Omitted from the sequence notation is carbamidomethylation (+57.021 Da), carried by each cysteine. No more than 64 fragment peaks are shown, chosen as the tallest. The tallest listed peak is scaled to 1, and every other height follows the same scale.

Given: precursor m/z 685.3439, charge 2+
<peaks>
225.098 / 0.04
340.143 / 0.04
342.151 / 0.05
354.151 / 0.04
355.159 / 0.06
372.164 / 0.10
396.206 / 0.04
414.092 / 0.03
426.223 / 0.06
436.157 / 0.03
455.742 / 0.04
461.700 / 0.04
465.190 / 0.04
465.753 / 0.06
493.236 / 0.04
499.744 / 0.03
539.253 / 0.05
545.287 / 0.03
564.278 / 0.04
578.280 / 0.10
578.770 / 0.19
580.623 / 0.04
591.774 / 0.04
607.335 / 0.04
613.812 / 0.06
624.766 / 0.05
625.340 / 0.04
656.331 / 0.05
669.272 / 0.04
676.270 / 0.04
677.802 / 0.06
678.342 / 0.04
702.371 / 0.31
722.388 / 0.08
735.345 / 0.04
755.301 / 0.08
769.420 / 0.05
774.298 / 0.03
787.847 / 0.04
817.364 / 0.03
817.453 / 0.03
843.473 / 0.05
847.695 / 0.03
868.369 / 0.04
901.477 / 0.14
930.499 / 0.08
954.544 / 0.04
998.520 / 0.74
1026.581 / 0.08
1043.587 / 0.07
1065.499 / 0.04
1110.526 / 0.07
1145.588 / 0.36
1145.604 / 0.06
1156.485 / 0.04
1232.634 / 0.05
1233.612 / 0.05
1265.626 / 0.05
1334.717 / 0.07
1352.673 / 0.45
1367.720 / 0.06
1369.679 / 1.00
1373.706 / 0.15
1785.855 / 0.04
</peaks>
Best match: HSFPEVQEIQR
Probability: 0.90
PTMs: none
Error: -3.9 ppm
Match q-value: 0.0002
Protein: Gene model 597, (NCBI) (Spata31e5, B9EKN1)
Position in protein: 505-515
Stretches of unproven order: E5-R11
Marked peaks:
<peaks>
225.098 / 0.04 b2
340.143 / 0.04 ?
342.151 / 0.05 ?
354.151 / 0.04 b3-H2O
355.159 / 0.06 ?
372.164 / 0.10 b3
396.206 / 0.04 ?
414.092 / 0.03 ?
426.223 / 0.06 ?
436.157 / 0.03 ?
455.742 / 0.04 ?
461.700 / 0.04 ?
465.190 / 0.04 ?
465.753 / 0.06 ?
493.236 / 0.04 ?
499.744 / 0.03 ?
539.253 / 0.05 ?
545.287 / 0.03 ?
564.278 / 0.04 ?
578.280 / 0.10 ?
578.770 / 0.19 ?
580.623 / 0.04 ?
591.774 / 0.04 ?
607.335 / 0.04 ?
613.812 / 0.06 ?
624.766 / 0.05 ?
625.340 / 0.04 ?
656.331 / 0.05 y5-NH3
669.272 / 0.04 ?
676.270 / 0.04 ?
677.802 / 0.06 ?
678.342 / 0.04 ?
702.371 / 0.31 ?
722.388 / 0.08 ?
735.345 / 0.04 ?
755.301 / 0.08 ?
769.420 / 0.05 ?
774.298 / 0.03 ?
787.847 / 0.04 ?
817.364 / 0.03 ?
817.453 / 0.03 ?
843.473 / 0.05 ?
847.695 / 0.03 ?
868.369 / 0.04 ?
901.477 / 0.14 y7
930.499 / 0.08 ?
954.544 / 0.04 ?
998.520 / 0.74 y8
1026.581 / 0.08 ?
1043.587 / 0.07 ?
1065.499 / 0.04 ?
1110.526 / 0.07 ?
1145.588 / 0.36 y9
1145.604 / 0.06 ?
1156.485 / 0.04 ?
1232.634 / 0.05 y10
1233.612 / 0.05 ?
1265.626 / 0.05 ?
1334.717 / 0.07 ?
1352.673 / 0.45 ?
1367.720 / 0.06 ?
1369.679 / 1.00 precursor
1373.706 / 0.15 ?
1785.855 / 0.04 ?
</peaks>

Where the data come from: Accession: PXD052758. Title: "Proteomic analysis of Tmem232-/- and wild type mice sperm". Sample: Mus musculus. Recorded for this sample: material: sperm from caudal epididymis; time: 8 weeks old; multiplexed genotypes: Tmem232 knockout and wild type. Proteolysis: trypsin. Spectra were acquired on timsTOF Pro. Processing: isotope clusters collapsed and converted to charge 1; other peaks left as measured.